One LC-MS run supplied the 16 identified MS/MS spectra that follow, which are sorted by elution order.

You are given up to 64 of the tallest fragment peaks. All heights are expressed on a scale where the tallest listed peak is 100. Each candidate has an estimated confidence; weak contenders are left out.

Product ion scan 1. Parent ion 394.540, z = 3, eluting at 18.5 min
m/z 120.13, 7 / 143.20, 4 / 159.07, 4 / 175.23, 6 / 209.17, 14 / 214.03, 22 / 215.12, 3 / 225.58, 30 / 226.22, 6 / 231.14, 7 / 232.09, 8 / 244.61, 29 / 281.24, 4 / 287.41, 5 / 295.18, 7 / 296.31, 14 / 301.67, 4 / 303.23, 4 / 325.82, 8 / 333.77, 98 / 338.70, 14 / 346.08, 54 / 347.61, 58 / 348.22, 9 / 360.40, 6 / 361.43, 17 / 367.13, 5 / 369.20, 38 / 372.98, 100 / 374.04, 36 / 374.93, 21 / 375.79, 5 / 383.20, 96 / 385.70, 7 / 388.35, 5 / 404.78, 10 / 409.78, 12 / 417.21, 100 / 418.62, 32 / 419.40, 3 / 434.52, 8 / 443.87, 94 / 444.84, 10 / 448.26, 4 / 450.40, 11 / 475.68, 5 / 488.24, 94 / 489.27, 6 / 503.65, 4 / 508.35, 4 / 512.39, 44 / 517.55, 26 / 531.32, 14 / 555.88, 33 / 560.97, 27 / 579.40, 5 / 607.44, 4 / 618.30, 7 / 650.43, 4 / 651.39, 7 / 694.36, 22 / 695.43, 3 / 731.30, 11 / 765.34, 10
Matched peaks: 417.21 y4, 383.20 b7++, 488.24 y5, 347.61 b6++, 346.08 y3, 512.39 y9++, 555.88 y10++, 418.62 b8++, 244.61 y5++, 214.03 y2-H2O, 694.36 b6, 531.32 b5, 338.70 b6-H2O++, 209.17 y4++, 409.78 b8-H2O++, 731.30 y7-NH3, 765.34 b7, 232.09 y2, 120.13 F immonium, 651.39 y6, 175.23 y1, 489.27 y5 13C, 475.68 b9++, 159.07 b2, 448.26 y8++, 695.43 b6 13C
Possible sequences: {"ASKFPYAANGR": "secure, 99%"}
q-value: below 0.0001
Order not fixed by the main ion series: F4-P5

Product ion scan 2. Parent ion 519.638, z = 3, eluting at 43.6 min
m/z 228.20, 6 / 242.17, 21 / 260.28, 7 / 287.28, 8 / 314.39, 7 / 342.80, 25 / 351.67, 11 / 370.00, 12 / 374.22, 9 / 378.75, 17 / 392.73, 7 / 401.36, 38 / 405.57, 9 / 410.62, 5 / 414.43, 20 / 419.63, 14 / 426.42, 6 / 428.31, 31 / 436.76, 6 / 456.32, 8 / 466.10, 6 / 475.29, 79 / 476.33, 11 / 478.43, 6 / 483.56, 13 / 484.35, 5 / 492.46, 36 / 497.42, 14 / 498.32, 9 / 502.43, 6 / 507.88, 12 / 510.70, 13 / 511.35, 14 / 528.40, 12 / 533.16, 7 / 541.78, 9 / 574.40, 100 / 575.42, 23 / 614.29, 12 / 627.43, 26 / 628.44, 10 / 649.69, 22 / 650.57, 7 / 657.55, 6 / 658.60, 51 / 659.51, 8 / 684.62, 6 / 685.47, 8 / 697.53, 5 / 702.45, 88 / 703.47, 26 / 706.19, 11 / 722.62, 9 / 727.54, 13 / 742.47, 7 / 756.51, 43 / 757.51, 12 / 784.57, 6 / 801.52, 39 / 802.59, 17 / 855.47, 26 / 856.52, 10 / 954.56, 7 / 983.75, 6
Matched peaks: 574.40 y5, 702.45 y6, 475.29 y4, 658.60 y12++, 756.51 b7, 801.52 y7, 401.36 y7++, 492.46 b9++, 428.31 b8++, 627.43 b6, 855.47 b8, 703.47 y6 13C, 575.42 y5 13C, 649.69 b12++ or y12-H2O++, 242.17 b2 or y2-H2O, 378.75 b7++, 802.59 y7 13C, 511.35 b5-NH3, 483.56 b9-H2O++, 757.51 b7 13C, 528.40 b5, 706.19 b13++, 476.33 y4 13C, 628.44 b6 13C, 856.52 b8 13C, 541.78 b10++, 374.22 y3, 722.62 y13++, 685.47 y6-NH3, 314.39 b6++, 260.28 y2, 466.10 y8++, 784.57 y7-NH3
Possible sequences: {"IKTGQVEVQVTNIK": "secure, 99%"}
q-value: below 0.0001
Protein's organism: Staphylococcus aureus
Order not fixed by the main ion series: T3-Q5

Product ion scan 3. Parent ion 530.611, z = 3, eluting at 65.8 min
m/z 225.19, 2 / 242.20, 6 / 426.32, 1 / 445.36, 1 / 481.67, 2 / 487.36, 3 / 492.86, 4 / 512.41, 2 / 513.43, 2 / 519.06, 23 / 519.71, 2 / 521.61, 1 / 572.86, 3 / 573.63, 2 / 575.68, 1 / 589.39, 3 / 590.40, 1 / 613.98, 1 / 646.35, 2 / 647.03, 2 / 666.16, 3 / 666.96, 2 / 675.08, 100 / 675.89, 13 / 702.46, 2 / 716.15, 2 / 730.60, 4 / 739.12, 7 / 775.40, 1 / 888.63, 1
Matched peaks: 675.08 y11++, 739.12 y12++, 242.20 b2, 589.39 y4, 572.86 y9++, 225.19 b2-NH3, 702.46 y5, 646.35 y10++, 775.40 b7, 590.40 y4 13C
Possible sequences: {"LQGFNTNILYHNR": "secure, 99%"}
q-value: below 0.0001
Protein's organism: Staphylococcus aureus
Order not fixed by the main ion series: N5-N7, Y10-R13

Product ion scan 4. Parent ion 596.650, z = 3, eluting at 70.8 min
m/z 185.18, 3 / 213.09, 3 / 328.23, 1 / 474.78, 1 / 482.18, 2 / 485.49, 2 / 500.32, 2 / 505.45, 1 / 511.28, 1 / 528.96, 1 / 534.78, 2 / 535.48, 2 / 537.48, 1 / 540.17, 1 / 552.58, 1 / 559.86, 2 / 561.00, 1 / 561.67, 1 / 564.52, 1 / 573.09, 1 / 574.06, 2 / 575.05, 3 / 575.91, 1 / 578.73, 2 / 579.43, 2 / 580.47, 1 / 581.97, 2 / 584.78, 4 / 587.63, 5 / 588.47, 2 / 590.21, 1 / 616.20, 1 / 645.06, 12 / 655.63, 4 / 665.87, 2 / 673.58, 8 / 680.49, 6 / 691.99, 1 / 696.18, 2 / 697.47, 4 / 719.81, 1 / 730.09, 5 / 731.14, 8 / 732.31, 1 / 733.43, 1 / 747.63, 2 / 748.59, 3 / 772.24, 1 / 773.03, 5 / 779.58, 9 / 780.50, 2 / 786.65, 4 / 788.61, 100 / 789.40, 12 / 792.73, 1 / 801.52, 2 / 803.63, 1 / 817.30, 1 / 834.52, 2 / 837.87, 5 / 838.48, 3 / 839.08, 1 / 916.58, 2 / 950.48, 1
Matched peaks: 788.61 y14++, 645.06 y11++, 779.58 y14-H2O++, 731.14 y13++, 680.49 y12++, 837.87 y15++, 213.09 b2, 185.18 a2
Possible sequences: {"LVDTAGIRETEDIVEK": "secure, 99%"}
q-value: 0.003
Protein's organism: Staphylococcus aureus
Order not fixed by the main ion series: G6-K16

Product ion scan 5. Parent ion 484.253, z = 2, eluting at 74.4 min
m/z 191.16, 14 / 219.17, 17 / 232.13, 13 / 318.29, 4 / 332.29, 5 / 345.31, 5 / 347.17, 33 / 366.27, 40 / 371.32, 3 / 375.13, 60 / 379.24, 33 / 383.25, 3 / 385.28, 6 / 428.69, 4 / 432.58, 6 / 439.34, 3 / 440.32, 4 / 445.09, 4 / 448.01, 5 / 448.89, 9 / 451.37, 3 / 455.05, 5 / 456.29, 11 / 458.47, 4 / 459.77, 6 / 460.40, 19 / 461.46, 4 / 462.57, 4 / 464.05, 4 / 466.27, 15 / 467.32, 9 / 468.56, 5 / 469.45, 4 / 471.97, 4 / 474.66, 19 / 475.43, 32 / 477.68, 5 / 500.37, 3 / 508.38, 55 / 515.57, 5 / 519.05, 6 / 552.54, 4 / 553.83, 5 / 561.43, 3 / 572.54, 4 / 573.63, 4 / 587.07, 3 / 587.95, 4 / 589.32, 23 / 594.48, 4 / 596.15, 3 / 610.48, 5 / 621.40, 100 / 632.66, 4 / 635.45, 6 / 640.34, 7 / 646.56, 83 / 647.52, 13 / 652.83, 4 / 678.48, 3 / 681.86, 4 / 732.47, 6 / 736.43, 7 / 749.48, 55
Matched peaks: 621.40 y5, 375.13 y6++, 749.48 y6, 508.38 y4, 347.17 b3, 379.24 y3, 475.43 precursor-H2O++, 589.32 b5, 460.40 b4, 219.17 b2, 191.16 a2, 232.13 y2, 448.89 y7++, 736.43 b6, 732.47 y6-NH3, 461.46 b4 13C
Possible sequences: {"AFQIEFGR": "secure, 99%"}
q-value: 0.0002
Protein's organism: Staphylococcus aureus
Order not fixed by the main ion series: G7-R8

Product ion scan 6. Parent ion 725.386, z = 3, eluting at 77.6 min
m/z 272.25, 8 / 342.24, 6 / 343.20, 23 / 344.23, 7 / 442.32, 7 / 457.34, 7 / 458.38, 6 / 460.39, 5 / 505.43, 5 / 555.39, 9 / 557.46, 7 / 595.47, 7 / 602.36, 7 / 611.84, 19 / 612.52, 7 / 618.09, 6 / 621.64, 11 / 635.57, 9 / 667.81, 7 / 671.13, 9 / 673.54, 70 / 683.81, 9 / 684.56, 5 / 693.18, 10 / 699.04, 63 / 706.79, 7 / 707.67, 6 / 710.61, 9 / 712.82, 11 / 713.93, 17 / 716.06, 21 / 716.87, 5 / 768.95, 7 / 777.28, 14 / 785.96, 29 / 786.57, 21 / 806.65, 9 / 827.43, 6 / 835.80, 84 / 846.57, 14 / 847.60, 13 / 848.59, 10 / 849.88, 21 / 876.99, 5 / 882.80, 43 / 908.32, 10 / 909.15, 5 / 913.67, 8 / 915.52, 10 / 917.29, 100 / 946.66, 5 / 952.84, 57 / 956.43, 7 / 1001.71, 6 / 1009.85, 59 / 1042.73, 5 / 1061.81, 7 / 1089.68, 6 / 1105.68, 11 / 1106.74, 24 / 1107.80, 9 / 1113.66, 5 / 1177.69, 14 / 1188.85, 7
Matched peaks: 917.29 y16++, 835.80 y15++, 673.54 y18+++, 1009.85 y18++, 952.84 y17++, 785.96 y14++, 849.88 b16-H2O++, 611.84 y16+++, 621.64 y11++, 915.52 b9-H2O, 908.32 b17++ or y16-H2O++, 635.57 y17+++, 671.13 y12++, 913.67 y8, 457.34 y8++, 595.47 y5, 505.43 b5, 1042.73 y9, 1113.66 y10
Possible sequences: {"GVNAYVETVKAEGFNHVIAR": "secure, 99%"}
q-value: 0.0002
Protein's organism: Staphylococcus aureus
Order not fixed by the main ion series: G1-V2, E7-T8, G13-N15, H16-R20

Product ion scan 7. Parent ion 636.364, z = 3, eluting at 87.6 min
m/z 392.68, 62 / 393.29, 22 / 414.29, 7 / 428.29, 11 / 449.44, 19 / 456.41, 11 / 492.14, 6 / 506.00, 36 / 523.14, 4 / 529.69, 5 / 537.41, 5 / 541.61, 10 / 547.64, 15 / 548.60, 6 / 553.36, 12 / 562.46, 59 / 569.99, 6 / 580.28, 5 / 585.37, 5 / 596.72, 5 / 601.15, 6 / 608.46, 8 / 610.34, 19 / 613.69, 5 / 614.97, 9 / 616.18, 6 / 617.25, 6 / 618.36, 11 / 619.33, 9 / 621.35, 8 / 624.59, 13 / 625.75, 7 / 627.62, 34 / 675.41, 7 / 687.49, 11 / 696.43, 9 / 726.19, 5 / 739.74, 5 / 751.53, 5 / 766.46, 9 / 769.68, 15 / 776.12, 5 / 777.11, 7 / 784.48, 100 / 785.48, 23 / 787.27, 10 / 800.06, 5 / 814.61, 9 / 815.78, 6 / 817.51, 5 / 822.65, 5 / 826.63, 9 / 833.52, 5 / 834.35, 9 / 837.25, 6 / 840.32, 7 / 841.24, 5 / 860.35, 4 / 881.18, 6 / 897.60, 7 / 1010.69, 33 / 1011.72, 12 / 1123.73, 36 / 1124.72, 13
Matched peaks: 784.48 y8, 392.68 y8++, 562.46 b11++, 1123.73 b11, 506.00 b10++, 1010.69 b10, 785.48 y8 13C, 449.44 y9++, 547.64 y11++, 1124.72 b11 13C, 553.36 b11-H2O++, 1011.72 b10 13C, 456.41 b9++, 687.49 y7, 814.61 b8, 766.46 y8-H2O, 414.29 y4, 897.60 y9, 881.18 b18++, 776.12 b16++, 817.51 y16++
Possible sequences: {"TTAIKADLPVIPGTDGPIK": "secure, 99%"}
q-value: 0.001
Protein's organism: Staphylococcus aureus
Order not fixed by the main ion series: T1-A3, I4-L8, G13-D15, P17-I18

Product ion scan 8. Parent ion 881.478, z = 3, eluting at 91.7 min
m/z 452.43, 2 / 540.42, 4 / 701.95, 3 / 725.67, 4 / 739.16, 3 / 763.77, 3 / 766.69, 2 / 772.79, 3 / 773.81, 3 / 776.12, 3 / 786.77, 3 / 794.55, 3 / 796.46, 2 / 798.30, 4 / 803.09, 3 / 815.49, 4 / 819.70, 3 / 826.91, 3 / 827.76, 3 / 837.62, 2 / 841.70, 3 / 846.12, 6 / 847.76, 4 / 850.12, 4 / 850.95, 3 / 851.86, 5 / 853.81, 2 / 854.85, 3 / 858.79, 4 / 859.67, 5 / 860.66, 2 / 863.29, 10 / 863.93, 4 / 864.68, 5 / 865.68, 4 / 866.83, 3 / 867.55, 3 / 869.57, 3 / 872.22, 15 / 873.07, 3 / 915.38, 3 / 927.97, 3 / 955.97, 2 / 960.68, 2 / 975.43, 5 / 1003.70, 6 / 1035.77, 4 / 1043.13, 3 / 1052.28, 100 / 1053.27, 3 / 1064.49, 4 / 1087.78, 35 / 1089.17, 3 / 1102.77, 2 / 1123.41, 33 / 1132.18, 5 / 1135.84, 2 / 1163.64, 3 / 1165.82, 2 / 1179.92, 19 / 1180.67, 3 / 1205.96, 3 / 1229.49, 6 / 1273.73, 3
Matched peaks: 1052.28 y19++, 1087.78 y20++, 1123.41 y21++, 1179.92 y22++, 1003.70 y18++, 540.42 b6
Possible sequences: {"GQVLAAPGSITPHTEFKAEVYVLSK": "probable, 90%"}
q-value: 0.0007
Protein's organism: Staphylococcus aureus
Order not fixed by the main ion series: G1-V3, G8-K25

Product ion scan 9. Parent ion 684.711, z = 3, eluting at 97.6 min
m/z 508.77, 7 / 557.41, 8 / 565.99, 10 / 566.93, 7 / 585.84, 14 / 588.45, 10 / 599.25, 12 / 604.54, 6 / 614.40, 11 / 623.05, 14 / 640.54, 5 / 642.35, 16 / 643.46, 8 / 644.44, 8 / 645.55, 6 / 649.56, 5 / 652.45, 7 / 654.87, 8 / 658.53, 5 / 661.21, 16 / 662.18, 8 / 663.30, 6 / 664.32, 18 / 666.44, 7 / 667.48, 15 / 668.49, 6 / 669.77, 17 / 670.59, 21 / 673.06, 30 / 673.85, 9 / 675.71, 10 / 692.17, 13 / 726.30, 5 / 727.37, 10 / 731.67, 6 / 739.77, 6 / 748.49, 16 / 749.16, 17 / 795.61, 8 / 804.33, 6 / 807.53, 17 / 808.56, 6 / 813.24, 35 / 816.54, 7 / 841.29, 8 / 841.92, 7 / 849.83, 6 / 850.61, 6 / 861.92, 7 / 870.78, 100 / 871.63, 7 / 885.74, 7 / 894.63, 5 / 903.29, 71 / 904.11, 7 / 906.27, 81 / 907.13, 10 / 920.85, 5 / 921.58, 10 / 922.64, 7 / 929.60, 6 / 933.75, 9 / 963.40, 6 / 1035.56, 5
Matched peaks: 870.78 y15++, 906.27 y16++, 903.29 b17++, 813.24 y14++, 748.49 y13++, 642.35 y17+++ or a7, 661.21 y18+++, 585.84 y10++, 692.17 y12++, 588.45 y5, 816.54 y7, 929.60 y8
Possible sequences: {"AGLADEIPDIKIEVPKDTK": "secure, 99%"}
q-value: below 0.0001
Protein's organism: Staphylococcus aureus
Order not fixed by the main ion series: G2-L3, P8-D9, I10-K11, E13-V14, P15-D17, T18-K19

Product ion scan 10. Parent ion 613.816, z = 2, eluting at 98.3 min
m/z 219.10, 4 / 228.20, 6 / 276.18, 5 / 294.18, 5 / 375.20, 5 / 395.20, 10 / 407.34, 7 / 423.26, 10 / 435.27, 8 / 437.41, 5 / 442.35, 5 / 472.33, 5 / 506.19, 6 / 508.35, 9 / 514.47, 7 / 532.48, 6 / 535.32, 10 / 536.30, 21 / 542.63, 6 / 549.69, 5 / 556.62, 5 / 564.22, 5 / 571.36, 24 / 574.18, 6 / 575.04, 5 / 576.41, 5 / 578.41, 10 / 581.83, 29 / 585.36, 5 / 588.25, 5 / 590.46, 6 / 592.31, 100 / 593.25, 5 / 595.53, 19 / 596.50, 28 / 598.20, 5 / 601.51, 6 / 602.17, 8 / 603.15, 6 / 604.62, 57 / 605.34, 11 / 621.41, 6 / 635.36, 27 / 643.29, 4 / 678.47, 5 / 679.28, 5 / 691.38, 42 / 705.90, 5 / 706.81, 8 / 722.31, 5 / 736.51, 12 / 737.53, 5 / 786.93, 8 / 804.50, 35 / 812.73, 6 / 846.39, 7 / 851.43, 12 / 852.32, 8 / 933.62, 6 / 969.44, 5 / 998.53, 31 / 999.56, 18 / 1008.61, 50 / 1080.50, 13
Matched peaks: 592.31 y5, 604.62 precursor-H2O++, 1008.61 y9, 691.38 y6, 804.50 y7, 635.36 b6, 536.30 b5, 1080.50 b10, 535.32 y4, 395.20 a4, 423.26 b4, 578.41 y10++, 407.34 y3, 593.25 y5 13C, 294.18 y2, 219.10 b2
Possible sequences: {"AM(+15.99)GFLVGQIM(+15.99)K": "secure, 99%"}
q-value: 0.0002
Protein's organism: Staphylococcus aureus
Order not fixed by the main ion series: G3-F4

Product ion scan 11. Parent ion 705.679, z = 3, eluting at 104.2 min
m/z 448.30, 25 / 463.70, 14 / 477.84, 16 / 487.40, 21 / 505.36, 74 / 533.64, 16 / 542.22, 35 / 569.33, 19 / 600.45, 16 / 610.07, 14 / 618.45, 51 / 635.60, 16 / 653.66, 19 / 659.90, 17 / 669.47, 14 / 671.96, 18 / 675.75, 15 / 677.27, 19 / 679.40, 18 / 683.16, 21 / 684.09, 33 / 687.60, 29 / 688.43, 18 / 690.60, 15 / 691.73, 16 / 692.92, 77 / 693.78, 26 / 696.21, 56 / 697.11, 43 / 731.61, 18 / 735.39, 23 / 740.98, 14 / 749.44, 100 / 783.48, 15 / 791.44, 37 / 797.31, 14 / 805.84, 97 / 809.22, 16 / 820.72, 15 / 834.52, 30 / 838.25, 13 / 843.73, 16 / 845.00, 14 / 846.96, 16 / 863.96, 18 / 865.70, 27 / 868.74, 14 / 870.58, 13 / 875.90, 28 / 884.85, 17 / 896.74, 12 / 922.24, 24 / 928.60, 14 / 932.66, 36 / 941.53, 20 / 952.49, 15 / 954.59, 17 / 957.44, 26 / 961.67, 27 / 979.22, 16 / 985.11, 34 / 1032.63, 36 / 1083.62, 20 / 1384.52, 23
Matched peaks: 749.44 b12++, 805.84 b13++, 692.92 b11++, 505.36 y5, 618.45 y6, 791.44 b6, 1032.63 y10, 932.66 b16-H2O++, 542.22 b8++, 985.11 b17++, 961.67 y9, 448.30 y4, 487.40 y5-H2O, 941.53 b16++, 1083.62 b8, 731.61 y7, 954.59 b7, 600.45 y6-H2O, 635.60 b10++, 477.84 b7++
Possible sequences: {"RYELDNYEADDIIGTLSK": "secure, 99%"}
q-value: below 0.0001
Protein's organism: Staphylococcus aureus
Order not fixed by the main ion series: R1-N6, T15-L16

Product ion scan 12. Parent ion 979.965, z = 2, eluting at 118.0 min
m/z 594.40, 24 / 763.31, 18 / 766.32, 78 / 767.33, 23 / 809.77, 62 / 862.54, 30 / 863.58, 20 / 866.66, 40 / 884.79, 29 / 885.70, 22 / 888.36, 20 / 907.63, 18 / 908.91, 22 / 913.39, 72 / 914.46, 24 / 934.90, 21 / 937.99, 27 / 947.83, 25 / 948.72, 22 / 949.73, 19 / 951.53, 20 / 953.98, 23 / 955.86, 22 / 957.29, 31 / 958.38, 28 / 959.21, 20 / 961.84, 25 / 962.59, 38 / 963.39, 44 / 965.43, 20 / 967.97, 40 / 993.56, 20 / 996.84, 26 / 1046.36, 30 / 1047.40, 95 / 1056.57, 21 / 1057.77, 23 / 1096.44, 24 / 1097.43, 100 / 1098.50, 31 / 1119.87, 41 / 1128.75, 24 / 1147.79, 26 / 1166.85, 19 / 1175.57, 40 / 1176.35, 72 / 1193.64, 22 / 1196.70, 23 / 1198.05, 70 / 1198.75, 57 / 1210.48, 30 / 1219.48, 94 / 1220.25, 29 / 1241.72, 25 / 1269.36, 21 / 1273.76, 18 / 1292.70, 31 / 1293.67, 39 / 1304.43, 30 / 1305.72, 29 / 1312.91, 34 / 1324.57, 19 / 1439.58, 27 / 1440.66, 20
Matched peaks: 1097.43 y10, 766.32 y7, 913.39 y8, 1098.50 y10 13C, 862.54 b8, 1439.58 y13, 914.46 y8 13C, 594.40 y5, 1196.70 y11, 767.33 y7 13C, 1193.64 b11, 1440.66 y13 13C, 863.58 b8 13C, 1324.57 y12, 763.31 b7
Possible sequences: {"LGYSVDQVIAFGDSMNDK": "probable, 90%"}
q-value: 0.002
Protein's organism: Staphylococcus aureus
Order not fixed by the main ion series: L1-V5, I9-A10, G12-D13, S14-K18

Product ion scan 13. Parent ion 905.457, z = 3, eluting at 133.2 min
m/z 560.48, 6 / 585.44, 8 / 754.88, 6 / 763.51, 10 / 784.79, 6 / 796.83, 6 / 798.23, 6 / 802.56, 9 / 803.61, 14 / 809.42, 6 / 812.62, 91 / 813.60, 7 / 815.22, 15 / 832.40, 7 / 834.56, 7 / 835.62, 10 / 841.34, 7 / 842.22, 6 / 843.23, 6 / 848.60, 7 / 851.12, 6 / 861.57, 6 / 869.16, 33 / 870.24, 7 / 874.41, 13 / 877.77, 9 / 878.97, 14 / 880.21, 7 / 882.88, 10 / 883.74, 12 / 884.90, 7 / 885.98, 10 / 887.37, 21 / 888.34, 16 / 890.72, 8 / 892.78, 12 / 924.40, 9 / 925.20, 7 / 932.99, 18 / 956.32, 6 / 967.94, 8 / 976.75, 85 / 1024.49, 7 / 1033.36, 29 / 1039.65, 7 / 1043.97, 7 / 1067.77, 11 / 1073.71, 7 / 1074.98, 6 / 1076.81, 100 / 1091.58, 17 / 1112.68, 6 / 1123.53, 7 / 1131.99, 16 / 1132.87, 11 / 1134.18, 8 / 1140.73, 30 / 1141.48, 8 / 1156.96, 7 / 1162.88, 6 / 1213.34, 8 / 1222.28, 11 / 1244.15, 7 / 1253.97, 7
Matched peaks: 1076.81 y19++, 812.62 y14++, 976.75 y17++, 869.16 y15++, 1140.73 y20++, 1033.36 y18++, 932.99 y16++, 1091.58 b10, 815.22 y21+++, 803.61 y14-H2O++, 1222.28 y21++, 1067.77 y19-H2O++, 885.98 b16-H2O++, 763.51 b7, 1213.34 y21-H2O++, 585.44 y5, 832.40 b8-H2O
Possible sequences: {"GDVYQSLSQLPESVREIIDVDHSK": "probable, 90%"}
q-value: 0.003
Protein's organism: Staphylococcus aureus
Order not fixed by the main ion series: G1-V3, P11-D19, V20-K24

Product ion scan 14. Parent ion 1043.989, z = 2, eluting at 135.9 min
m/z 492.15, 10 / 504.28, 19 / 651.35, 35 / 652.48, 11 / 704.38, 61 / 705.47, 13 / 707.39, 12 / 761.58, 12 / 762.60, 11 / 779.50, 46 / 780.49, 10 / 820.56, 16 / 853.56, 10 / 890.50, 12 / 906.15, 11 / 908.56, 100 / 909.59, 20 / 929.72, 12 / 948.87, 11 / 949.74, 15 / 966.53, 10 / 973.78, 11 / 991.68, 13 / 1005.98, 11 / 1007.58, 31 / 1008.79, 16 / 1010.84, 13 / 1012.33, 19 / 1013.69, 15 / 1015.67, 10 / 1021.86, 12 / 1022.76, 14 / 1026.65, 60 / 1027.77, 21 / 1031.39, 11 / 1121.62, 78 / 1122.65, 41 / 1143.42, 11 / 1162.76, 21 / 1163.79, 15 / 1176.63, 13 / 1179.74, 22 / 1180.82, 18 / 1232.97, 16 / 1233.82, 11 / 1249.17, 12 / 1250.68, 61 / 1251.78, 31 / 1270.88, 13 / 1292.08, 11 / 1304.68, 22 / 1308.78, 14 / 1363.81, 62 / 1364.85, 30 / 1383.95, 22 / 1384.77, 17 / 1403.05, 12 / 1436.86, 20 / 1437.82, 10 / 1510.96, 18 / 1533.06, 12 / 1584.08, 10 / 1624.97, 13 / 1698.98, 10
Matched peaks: 704.38 y5, 1383.95 b12, 1304.68 y10, 1384.77 b12 13C, 705.47 y5 13C, 1176.63 y9, 492.15 y3
Possible sequences: {"VNDIIDIQEDDIPDWMR": "probable, 90%"}
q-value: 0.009
Protein's organism: Staphylococcus aureus
Order not fixed by the main ion series: V1-I7, E9-I12, P13-D14, W15-R17

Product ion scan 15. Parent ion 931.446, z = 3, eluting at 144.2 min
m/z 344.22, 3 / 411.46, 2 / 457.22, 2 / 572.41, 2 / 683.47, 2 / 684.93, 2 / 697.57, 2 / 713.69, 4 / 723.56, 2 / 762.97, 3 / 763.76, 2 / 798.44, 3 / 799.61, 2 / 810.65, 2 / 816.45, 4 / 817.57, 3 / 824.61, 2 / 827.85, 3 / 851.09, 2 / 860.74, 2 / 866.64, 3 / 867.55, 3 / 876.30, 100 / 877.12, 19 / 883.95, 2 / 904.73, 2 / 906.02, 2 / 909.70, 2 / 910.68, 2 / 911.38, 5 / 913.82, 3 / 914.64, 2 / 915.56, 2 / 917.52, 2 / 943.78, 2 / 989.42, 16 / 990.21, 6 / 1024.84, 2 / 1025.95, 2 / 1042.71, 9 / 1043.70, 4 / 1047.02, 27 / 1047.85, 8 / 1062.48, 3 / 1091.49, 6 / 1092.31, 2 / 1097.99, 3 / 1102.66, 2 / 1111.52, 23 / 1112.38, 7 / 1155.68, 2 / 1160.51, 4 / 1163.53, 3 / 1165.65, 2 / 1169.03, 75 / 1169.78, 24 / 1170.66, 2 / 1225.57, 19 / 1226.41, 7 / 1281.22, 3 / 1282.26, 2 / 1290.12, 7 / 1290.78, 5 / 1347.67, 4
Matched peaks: 876.30 y14++, 1169.03 y19++, 1111.52 y18++ or a10, 1225.57 y20++, 989.42 y16++ or b17-H2O++, 1042.71 b9, 713.69 y11++, 816.45 b7, 1043.70 b9 13C, 344.22 b3, 817.57 b7 13C, 762.97 y12++, 883.95 b15++
Possible sequences: {"VDEIDEDLLPEVENRVENEFNFK": "secure, 99%"}
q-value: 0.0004
Protein's organism: Staphylococcus aureus
Order not fixed by the main ion series: V1-E3, D5-D7, P10-E11, E13-R15, V16-K23

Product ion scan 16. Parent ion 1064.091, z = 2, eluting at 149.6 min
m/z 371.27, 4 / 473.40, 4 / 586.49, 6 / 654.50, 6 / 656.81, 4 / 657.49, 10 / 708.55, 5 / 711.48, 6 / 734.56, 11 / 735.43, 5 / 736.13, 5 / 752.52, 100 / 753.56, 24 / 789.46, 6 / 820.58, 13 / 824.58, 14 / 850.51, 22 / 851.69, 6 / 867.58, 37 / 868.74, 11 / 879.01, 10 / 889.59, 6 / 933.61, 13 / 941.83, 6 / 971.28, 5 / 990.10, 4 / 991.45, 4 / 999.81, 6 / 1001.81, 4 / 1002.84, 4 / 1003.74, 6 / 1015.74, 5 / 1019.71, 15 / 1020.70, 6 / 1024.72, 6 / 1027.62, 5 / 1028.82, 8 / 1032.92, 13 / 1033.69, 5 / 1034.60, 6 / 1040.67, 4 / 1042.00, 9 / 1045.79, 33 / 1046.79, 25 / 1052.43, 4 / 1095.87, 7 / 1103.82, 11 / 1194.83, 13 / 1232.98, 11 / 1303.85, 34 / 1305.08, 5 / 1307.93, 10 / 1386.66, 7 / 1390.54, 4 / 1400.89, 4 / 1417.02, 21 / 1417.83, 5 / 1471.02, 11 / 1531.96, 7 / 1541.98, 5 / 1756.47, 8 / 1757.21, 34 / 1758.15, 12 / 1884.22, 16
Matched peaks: 867.58 a8, 1303.85 y12, 1757.21 y16, 1417.02 y13, 1884.22 b17, 824.58 b7, 1032.92 y9, 820.58 y7, 933.61 y8, 1194.83 b11, 1758.15 y16 13C, 1103.82 y10, 1232.98 y11, 1471.02 b13, 1307.93 b12, 657.49 y6, 1531.96 y14, 1095.87 b10, 711.48 b6, 586.49 y5, 1024.72 b9, 1015.74 y9-NH3, 1541.98 b14, 1417.83 y13 13C, 736.13 b13++, 371.27 b3, 473.40 y4
Possible sequences: {"KLEPQDIAEAVLYALTQPK": "secure, 99%"}
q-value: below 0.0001
Protein's organism: Staphylococcus aureus
Order not fixed by the main ion series: K1-E3, P4-Q5, T16-Q17, P18-K19

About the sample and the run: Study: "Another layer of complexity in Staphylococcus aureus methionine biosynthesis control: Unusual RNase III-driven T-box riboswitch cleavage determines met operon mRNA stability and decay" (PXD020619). Sampled organism(s): Staphylococcus aureus subsp. aureus str. Newman. Conditions of this sample: strain: Newman; material: cells; medium: chemically defined medium without methionine; treatment: methionine addition after methionine deprivation; dose: 10 mM methionine; time: 60 min after methionine addition; method: Orbitrap Elite, label-free. Proteins were cut into peptides with trypsin. Fragmented using CID. Expect fragment mass errors of up to 0.5 m/z.